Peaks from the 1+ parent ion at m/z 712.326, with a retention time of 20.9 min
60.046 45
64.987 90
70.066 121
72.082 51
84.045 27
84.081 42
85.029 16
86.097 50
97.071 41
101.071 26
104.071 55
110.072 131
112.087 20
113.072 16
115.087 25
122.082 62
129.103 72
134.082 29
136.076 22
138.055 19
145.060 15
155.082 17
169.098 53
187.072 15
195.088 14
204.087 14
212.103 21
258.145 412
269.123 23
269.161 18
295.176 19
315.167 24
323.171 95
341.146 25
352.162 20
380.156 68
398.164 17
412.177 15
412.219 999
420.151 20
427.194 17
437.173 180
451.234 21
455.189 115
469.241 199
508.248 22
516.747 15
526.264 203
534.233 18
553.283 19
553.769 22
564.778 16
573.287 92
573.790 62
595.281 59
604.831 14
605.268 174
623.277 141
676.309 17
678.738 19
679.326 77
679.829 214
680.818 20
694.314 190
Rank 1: GEGGPGPAA
Confidence: confident
Monoisotopic mass: 711.3188 Da
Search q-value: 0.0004
From protein: 18S rRNA aminocarboxypropyltransferase (TSR3, Q9UJK0)
Location: 47-55
Taxon: Homo sapiens
Residues the ladder does not order: G1-E2, P7-A8
Explained peaks:
412.219  y5
258.145  y3
526.264  y7
469.241  y6
694.314  parent-18
605.268  b8-18
623.277  b8
70.066  P immonium
455.189  b6
323.171  int. PGPA
380.156  b5-18
595.281  a8
169.098  int. PA
84.045  E-18 immonium
341.146  int. EGGP
315.167  y4
269.123  int. GGPG
212.103  int. GGP
534.233  b7-18
155.082  int. GP
398.164  b5
427.194  a6
187.072  b2

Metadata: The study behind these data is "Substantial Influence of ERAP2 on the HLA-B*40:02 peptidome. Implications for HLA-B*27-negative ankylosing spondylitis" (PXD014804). The specimen is from Homo sapiens. Digestion: none; peptides measured without protease treatment. Instrument = Q Exactive; fragmentation = HCD.